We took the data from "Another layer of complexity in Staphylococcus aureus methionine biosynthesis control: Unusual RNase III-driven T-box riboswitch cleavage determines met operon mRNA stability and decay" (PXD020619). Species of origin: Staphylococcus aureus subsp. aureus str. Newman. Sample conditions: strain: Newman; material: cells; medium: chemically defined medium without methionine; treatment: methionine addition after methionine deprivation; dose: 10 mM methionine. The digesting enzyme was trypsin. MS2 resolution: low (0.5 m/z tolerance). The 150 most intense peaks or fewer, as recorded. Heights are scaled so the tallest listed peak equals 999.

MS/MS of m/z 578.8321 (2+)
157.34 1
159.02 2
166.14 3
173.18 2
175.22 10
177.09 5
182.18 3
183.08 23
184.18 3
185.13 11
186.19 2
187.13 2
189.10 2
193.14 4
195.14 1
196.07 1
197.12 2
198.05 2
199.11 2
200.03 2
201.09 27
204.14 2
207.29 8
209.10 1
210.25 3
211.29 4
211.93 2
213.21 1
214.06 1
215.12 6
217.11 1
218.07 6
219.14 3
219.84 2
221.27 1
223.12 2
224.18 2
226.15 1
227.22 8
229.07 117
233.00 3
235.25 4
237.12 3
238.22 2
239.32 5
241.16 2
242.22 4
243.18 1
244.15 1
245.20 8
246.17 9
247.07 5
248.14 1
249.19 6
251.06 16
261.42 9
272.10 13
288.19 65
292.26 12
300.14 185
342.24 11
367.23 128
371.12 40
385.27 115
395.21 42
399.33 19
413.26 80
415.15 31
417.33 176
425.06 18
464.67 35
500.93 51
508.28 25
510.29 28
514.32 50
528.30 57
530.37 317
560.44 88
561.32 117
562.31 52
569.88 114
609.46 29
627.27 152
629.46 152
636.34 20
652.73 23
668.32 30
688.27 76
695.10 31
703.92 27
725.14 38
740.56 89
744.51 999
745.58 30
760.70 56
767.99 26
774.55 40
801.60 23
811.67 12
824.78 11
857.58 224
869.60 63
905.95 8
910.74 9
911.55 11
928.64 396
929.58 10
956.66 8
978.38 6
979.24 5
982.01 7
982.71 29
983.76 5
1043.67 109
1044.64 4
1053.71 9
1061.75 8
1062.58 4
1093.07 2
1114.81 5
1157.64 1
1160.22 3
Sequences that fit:
  IDAIDVLELR - high, 99%
Elemental formula: C51H89N13O17; Mass error: -0.3 ppm; Matched intensity: 72%; Bond coverage: 9 of 9; Protein: 3-dehydroquinate dehydratase (aroD, A6QFB2); Protein's organism: Staphylococcus aureus; Measured neutral mass: 1155.650 Da; Stretches of unproven order: none
Identified fragments:
m/z 201.09: a2
m/z 229.07: b2
m/z 288.19: y2
m/z 300.14: b3
m/z 385.27: a4
m/z 395.21: b4-H2O
m/z 413.26: b4
m/z 417.33: y3
m/z 510.29: b5-H2O
m/z 528.30: b5
m/z 530.37: y4
m/z 569.88: precursor-H2O^2
m/z 609.46: b6-H2O
m/z 627.27: b6
m/z 629.46: y5
m/z 740.56: b7
m/z 744.51: y6
m/z 745.58: y6+i
m/z 857.58: y7
m/z 869.60: b8
m/z 928.64: y8
m/z 929.58: y8+i
m/z 982.71: b9
m/z 983.76: b9+i
m/z 1043.67: y9
m/z 1044.64: y9+i